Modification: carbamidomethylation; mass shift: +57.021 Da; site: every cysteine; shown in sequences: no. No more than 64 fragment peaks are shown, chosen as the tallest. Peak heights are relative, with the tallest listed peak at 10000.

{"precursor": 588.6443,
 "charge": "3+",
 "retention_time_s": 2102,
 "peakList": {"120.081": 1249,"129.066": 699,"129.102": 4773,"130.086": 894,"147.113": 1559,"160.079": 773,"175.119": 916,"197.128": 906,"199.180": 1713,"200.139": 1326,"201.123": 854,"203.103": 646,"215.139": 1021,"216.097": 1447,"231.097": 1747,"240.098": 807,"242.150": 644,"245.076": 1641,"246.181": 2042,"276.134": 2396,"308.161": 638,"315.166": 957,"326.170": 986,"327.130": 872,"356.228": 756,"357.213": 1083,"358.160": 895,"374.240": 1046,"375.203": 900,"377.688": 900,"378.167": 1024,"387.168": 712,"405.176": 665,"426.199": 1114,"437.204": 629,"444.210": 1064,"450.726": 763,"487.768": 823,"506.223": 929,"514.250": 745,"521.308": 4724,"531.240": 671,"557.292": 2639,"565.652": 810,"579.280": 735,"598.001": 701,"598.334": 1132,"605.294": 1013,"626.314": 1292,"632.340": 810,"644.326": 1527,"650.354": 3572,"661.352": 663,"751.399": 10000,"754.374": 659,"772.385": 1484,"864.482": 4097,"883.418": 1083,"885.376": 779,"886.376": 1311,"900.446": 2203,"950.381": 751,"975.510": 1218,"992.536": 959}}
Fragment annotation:
- y1+ +K, 147.11
- y2+ +V, 246.18
- y3+ +Q, 374.24
- y4+ +F, 521.31
- y5+ +E, 650.35
- y6+ +T, 751.40
- y7+ +L, 864.48
- y8+ +Q, 992.54
- b2+ +AK, 200.14
- b3+ +D, 315.17
- b4+ +E, 444.21
- b5+ +L, 557.29
- b6+ +S, 644.33
- b7+ +Q, 772.39
- b8+ +Q, 900.45
- b8++, 450.73
- y1-H2O+, 129.10
- y1-NH3+, 130.09
- y3-H2O+, 356.23
- y3-NH3+, 357.21
- y5-H2O+, 632.34
- y8-NH3+, 975.51
- y8-H2O++, 487.77
- b4-H2O+, 426.20
- b6-H2O+, 626.31
- b7-H2O+, 754.37
- b7-H2O++, 377.69
- b8-NH3+, 883.42
- internal LT-H2O, 197.13
- internal LS, 201.12
- internal TE-CO, 203.10
- internal LT, 215.14
- internal SQ, 216.10
- internal TE, 231.10
- internal QL, 242.15
- internal DE, 245.08
- internal FQ, 276.13
- internal DEL, 358.16
- internal FQV, 375.20
- internal TEF, 378.17
- internal EFQ-H2O, 387.17
- internal EFQ, 405.18
- internal TEFQ, 506.22
- imm(F), 120.08
Peptide candidates:
  AKDELSQQLTEFQVK	secure
Formula: C77H126N20O27; Theoretical neutral mass: 1762.9101 Da; Cleavages seen: 13 of 14; Neutral mass: 1762.911 Da; Order not fixed by the main ion series: A1-K2

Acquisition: Digestion protease: trypsin. Spectra from Orbitrap Fusion.